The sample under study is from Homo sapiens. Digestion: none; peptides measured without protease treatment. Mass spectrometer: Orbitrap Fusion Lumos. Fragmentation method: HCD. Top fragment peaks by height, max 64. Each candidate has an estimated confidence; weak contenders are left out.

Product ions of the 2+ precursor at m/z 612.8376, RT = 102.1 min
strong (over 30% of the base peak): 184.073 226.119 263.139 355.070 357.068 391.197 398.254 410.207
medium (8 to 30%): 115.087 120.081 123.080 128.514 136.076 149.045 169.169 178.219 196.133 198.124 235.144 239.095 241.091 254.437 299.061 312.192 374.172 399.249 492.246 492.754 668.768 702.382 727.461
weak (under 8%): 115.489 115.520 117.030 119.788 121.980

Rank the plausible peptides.
VYFLPITPQF [99%]

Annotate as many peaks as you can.
391.20,y(3)
263.14,b(2)
410.21,b(3)
235.14,a(2)
374.17,y(3)-17
702.38,y(6)
120.08,imm. F
136.08,imm. Y
492.25,y(4)
312.19,internal PIT

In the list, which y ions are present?
y3, y4 and y6.

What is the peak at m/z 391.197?
Peak at m/z 391.197, assigned y(3): the last 3 residues (PQF), charge 1+.